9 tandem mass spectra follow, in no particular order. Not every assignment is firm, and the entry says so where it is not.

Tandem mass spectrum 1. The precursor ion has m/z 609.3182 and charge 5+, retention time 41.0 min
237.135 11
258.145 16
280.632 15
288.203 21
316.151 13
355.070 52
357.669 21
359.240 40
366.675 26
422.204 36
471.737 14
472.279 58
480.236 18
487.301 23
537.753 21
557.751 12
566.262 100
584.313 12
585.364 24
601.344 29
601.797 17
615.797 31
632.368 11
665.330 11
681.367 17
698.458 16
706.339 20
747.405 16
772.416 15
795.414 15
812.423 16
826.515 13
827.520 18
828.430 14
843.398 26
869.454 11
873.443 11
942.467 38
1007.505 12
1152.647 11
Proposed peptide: unassigned

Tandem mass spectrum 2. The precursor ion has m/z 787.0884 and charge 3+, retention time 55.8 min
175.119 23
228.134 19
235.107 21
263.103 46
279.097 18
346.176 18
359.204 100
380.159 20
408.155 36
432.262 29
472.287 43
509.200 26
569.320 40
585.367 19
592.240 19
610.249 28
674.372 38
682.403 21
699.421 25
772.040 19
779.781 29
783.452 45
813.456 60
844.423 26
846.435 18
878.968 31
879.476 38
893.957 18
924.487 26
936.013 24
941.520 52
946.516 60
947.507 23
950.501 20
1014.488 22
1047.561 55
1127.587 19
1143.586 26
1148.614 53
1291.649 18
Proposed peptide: FDVQLKDLEKW[Oxidation]QNNLLPSR (65%)
Assignments: y1 (175.119); y4-NH3++ (228.134); a2 (235.107); b2 (263.103); y3 (359.204); y4 (472.287); y5 (585.367); y6 (699.421); y7 (813.456); b7 (846.435); y14++ (878.968); y14++ isotope (879.476); y8-NH3 (924.487); y8 (941.520); y9 (1143.586)

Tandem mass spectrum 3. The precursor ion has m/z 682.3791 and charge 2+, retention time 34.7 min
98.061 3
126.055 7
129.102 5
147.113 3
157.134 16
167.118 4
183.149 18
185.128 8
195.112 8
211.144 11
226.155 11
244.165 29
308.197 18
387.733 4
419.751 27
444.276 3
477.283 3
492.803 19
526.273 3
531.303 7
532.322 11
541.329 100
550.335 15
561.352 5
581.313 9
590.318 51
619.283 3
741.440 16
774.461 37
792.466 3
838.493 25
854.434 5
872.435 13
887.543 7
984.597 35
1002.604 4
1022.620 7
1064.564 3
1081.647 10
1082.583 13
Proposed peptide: ALPPLPRPPT[Phospho]PK (95%)
Assignments: y1-H2O (129.102); y1 (147.113); a2 (157.134); b2-H2O (167.118); int. LP-CO (183.149); b2 (185.128); int. PP (195.112); int. LP (211.144); y2-H2O (226.155); y2 (244.165); int. LPP (308.197); y7-H3PO4++ (387.733); y8-H3PO4++ (444.276); y9-H3PO4++ (492.803); y10-H3PO4++ (541.329); int. PPLPR (561.352); y10-H2O++ (581.313); y10++ (590.318); y5 (619.283); y7-H3PO4 (774.461); y7-H2O (854.434); y7 (872.435); y8-H3PO4 (887.543); y9-H3PO4 (984.597); b10-H3PO4 (1022.620); y9-H2O (1064.564); y10-H3PO4 (1081.647); y9 (1082.583)

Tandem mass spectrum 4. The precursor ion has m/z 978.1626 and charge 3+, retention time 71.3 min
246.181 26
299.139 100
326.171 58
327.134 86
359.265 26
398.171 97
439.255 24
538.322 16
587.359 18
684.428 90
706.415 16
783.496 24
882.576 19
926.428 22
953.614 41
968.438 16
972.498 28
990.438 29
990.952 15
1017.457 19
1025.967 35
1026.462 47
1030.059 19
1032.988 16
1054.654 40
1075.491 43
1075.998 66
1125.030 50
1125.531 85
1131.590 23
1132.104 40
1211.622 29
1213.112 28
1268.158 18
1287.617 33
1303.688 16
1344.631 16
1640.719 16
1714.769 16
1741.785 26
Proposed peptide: no reliable match

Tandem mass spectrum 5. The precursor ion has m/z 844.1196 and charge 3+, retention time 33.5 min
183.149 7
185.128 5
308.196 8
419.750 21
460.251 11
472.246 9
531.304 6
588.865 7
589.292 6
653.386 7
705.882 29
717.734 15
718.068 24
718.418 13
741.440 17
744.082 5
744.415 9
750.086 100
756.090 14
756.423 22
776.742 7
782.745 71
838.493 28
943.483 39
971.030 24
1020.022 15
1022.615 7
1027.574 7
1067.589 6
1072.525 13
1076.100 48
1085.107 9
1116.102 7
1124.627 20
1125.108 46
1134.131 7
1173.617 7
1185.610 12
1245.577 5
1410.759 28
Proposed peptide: ALPPLPRPPT[Phospho]PKLEPKEESPTR (85%)
Assignments: b2 (185.128); int. LPP (308.196); y4 (460.251); y8++ (472.246); y5 (589.292); y12++ (705.882); y20+++ (782.745); y8 (943.483); y17-H3PO4++ (971.030); y17++ (1020.022); b10-H3PO4 (1022.615); y18-H3PO4++ (1027.574); y9 (1072.525); y19-H3PO4++ (1076.100); y20-H3PO4++ (1124.627); y20++ (1173.617); y10 (1185.610); y12 (1410.759)

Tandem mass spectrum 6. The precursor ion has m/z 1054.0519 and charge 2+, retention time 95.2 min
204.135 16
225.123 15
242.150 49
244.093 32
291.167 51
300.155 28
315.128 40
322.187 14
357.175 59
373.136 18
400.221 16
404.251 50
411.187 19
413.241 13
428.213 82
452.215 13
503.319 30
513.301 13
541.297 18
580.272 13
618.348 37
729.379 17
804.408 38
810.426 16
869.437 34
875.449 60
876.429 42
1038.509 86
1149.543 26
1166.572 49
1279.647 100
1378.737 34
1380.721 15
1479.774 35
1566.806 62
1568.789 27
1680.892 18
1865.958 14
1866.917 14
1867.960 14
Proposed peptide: IQDALSTVLQYAE[Carbamidomethyl]DVLSGK (85%)
Assignments: y2 (204.135); b2-NH3 (225.123); b2 (242.150); int. QD (244.093); y3 (291.167); int. DAL (300.155); int. QDA (315.128); b3 (357.175); int. AE[Carbamidomethyl]D (373.136); a4 (400.221); y4 (404.251); b4-NH3 (411.187); b4 (428.213); y5 (503.319); a5 (513.301); b5 (541.297); y6 (618.348); b7 (729.379); y7 (804.408); b8-H2O (810.426); y8 (875.449); y9 (1038.509); y10-NH3 (1149.543); y10 (1166.572); y11 (1279.647); y12 (1378.737); y13 (1479.774); y14 (1566.806); y17 (1865.958)

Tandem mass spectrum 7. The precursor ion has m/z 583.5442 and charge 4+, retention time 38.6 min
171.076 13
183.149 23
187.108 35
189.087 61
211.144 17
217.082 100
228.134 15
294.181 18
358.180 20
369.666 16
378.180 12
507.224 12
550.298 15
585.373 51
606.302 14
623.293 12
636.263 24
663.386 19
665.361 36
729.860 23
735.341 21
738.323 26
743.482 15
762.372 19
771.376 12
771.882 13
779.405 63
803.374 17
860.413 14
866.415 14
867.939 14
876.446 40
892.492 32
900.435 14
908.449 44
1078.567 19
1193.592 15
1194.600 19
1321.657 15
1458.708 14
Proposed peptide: SVSELPIM[Oxidation]HQDWLNGK[Carbamidomethyl]EFK (50%); else SVSELPIM[Oxidation]HQDWLNGKE[Carbamidomethyl]FK (20%)
The doubt is over which residue is modified.
Assignments, assuming the first: b2 (187.108); y2 (294.181); int. PIM[Oxidation] (358.180); int. PIM[Oxidation]HQ (623.293); y5 (665.361); y11++ (729.860); int. PIM[Oxidation]HQD (738.323); y6-NH3 (762.372); y12-CH4SO++ (771.376); y12-CH4SO++ isotope (771.882); y6 (779.405); y12++ (803.374); y14-CH4SO++ (876.446); y7 (892.492); y14++ (908.449); y8 (1078.567); y9 (1193.592); y9 isotope (1194.600); y10 (1321.657); y11 (1458.708)

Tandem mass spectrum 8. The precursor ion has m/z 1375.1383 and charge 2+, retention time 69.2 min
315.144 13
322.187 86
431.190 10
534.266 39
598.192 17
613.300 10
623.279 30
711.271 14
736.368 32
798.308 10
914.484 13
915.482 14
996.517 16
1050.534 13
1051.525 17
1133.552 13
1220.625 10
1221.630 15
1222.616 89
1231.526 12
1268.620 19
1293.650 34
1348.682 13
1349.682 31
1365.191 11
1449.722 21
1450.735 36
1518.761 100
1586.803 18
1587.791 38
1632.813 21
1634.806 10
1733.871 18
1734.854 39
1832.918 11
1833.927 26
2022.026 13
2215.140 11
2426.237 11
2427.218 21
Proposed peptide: T[Phospho]PSYSISSTLNPQAPEFILGC[Carbamidomethyl]TASK (65%); else TPS[Phospho]YSISSTLNPQAPEFILGC[Carbamidomethyl]TASK (15%); else TPSYS[Phospho]ISSTLNPQAPEFILGC[Carbamidomethyl]TASK (5%)
The doubt is over which residue is modified.
Assignments, assuming the first: b4-H3PO4 (431.190); b5-H2O (598.192); y6 (623.279); b6-H2O (711.271); y7 (736.368); b7-H2O (798.308); y9 (996.517); b11-H3PO4 (1133.552); y11 (1222.616); b11 (1231.526); y12 (1293.650); y14 (1518.761); y15 (1632.813)

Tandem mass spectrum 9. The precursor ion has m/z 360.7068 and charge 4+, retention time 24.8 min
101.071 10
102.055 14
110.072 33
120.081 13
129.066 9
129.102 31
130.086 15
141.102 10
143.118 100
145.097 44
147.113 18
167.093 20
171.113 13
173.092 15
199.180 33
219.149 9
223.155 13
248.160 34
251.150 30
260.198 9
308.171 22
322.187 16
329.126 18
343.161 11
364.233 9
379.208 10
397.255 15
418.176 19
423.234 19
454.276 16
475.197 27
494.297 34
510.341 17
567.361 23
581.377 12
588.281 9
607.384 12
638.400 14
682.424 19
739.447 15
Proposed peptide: [Carbamidomethyl]-C[Carbamidomethyl]KELGITALHIK (50%); else C[Carbamidomethyl]KELGITALH[Carbamidomethyl]IK (10%); else C[Carbamidomethyl]K[Carbamidomethyl]ELGITALHIK (10%)
The doubt is over which residue is modified.
Assignments, assuming the first: immonium E (102.055); immonium H (110.072); y1-H2O (129.102); y1-NH3 (130.086); y1 (147.113); y2 (260.198); int. ALH (322.187); b2-NH3 (329.126); int. LHI (364.233); y3 (397.255); int. TALH (423.234); b3 (475.197); y4 (510.341); y5 (581.377); b4 (588.281); y6 (682.424)

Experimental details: Origin (species): Homo sapiens. Cleaved with trypsin. Fragmentation was carried out by HCD, with Q Exactive HF as the instrument.